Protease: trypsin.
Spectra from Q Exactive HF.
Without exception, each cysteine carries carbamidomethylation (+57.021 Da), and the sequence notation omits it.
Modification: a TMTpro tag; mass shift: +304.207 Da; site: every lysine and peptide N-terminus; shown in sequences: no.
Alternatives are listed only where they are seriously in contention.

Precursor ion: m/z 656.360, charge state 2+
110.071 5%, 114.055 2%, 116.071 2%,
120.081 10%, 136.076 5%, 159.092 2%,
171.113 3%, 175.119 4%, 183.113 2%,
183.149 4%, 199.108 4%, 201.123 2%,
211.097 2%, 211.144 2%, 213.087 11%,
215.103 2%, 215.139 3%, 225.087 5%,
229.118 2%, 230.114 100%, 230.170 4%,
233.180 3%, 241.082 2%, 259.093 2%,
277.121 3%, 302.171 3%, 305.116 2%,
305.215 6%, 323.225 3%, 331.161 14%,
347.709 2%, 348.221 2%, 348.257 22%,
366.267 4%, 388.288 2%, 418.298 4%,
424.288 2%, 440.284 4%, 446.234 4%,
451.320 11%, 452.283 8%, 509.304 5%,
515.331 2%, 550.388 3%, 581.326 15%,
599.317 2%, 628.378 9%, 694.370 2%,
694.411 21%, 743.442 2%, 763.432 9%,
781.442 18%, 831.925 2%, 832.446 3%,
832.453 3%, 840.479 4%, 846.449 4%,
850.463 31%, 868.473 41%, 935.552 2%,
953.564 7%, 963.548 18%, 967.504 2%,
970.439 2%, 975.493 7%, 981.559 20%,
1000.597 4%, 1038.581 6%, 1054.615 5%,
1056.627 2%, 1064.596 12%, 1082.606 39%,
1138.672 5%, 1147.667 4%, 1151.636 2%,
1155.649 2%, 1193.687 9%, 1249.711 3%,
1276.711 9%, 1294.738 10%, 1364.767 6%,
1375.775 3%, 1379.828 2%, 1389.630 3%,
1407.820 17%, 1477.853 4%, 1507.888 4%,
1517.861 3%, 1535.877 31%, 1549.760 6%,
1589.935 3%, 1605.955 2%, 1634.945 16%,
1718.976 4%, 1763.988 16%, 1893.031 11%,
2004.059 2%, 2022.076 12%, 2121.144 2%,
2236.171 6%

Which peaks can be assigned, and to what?
230.114 → y2 +PN
331.161 → y3 +T
452.283 → b1 +F
581.326 → b2 +E
694.411 → b3 +L
781.442 → b4 +S
868.473 → b5 +S
981.559 → b6 +I
1082.606 → b7 +T
213.087 → y2-NH3
763.432 → b4-H2O
850.463 → b5-H2O
963.548 → b6-H2O
1064.596 → b7-H2O
424.288 → a1
840.479 → a5
953.564 → a6
1054.615 → a7
171.113 → internal TP-CO
183.113 → internal LS-H2O
199.108 → internal TP
201.123 → internal LS
215.139 → internal IT
302.171 → internal SIT
120.081 → F immonium
305.215 → tag ion

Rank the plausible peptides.
FELSSITPN (prob. 0.99)

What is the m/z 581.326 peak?
At m/z 581.326 the ion is b2, which denotes the first 2 residues (FE), charge 1+.

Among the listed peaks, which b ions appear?
b1, b2, b3, b4, b5, b6 and b7.

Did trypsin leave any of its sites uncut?
No missed sites.